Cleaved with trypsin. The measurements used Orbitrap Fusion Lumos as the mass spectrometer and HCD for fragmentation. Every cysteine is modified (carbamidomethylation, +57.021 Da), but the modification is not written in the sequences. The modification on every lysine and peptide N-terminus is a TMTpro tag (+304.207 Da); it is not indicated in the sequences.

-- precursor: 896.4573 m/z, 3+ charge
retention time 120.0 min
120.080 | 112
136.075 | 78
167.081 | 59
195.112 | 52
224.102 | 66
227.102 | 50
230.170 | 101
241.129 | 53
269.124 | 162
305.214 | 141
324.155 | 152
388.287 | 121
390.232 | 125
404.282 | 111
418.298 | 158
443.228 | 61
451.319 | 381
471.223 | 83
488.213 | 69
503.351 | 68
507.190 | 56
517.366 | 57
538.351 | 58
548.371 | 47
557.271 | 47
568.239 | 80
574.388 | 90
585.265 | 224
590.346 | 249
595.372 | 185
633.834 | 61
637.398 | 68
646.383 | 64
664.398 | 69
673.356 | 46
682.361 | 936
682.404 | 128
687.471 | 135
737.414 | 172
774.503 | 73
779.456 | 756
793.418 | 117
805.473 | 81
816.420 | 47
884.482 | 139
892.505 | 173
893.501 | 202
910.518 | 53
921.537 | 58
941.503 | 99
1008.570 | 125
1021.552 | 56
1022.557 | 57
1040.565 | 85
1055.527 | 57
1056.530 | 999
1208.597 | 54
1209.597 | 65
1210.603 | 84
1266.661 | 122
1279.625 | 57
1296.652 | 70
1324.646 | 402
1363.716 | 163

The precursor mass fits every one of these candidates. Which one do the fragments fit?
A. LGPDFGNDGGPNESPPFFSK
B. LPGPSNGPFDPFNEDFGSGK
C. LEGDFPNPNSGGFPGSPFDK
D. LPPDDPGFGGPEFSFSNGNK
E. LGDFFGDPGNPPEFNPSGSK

Best fit: E
The b and y ions that match come to 3 for A, 3 for B, 2 for C, 2 for D and 21 for E.

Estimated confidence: 99%
Annotation: 451.319 y1 | 538.351 y2 | 595.372 y3 | 682.404 y4 | 779.456 y5 | 390.232 y5++ | 893.501 y6 | 1040.565 y7 | 1266.661 y9 | 633.834 y9++ | 1363.716 y10 | 682.361 y10++ | 816.420 y13++ | 418.298 b1 | 590.346 b3 | 737.414 b4 | 884.482 b5 | 941.503 b6 | 1056.530 b7 | 1210.603 b9 | 1324.646 b10 | 664.398 y4-H2O | 1022.557 y7-H2O | 673.356 y10-H2O++ | 1296.652 a10 | 195.112 int(PP) | 227.102 int(PE) | 269.124 int(PGN) | 324.155 int(PPE) | 471.223 int(PPEF) | 488.213 int(PEFN) | 585.265 int(PPEFN) | 120.080 immonium F | 305.214 intact tag